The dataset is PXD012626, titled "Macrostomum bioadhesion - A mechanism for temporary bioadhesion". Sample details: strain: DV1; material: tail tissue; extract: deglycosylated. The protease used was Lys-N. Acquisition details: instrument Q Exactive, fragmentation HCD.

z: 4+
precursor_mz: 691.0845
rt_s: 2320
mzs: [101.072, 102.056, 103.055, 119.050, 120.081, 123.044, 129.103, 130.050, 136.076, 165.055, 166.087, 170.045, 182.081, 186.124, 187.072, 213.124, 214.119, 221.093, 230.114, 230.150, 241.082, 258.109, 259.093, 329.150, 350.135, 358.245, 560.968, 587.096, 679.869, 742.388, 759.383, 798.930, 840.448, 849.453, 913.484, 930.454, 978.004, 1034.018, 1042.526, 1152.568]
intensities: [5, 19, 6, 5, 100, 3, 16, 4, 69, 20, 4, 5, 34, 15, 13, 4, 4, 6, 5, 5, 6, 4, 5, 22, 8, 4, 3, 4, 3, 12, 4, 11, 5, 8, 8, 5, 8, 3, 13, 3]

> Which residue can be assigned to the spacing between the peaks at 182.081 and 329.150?
Taking the difference yields 147.069, in agreement with phenylalanine (F), residue mass 147.068.

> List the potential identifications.
KTKPIWTRNQDDITQEEYGEFY (prob. 99%)

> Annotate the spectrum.
120.081 is immonium F; 136.076 is immonium Y; 182.081 is y1; 329.150 is y2; 102.056 is immonium E; 187.072 is internal-GE; 1042.526 is b17++; 742.388 is b12++; 798.930 is b13++; 978.004 is b16++; 913.484 is b15++; 350.135 is internal-EYG; 849.453 is b14++; 221.093 is internal-YG; 241.082 is internal-EE-H2O; 840.448 is b14-H2O++; 230.150 is b2; 230.114 is internal-TQ; 259.093 is internal-EE; 101.072 is immonium Q; 213.124 is b2-NH3; 358.245 is b3; 258.109 is internal-QE; 1034.018 is b17-NH3++; 1152.568 is b19++

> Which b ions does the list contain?
b2, b3, b12, b13, b14, b15, b16, b17 and b19.

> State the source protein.
Heat shock protein 90 (hsp90, A0A0M4HFL9), residues 278 to 299 (shared; other genes: 2).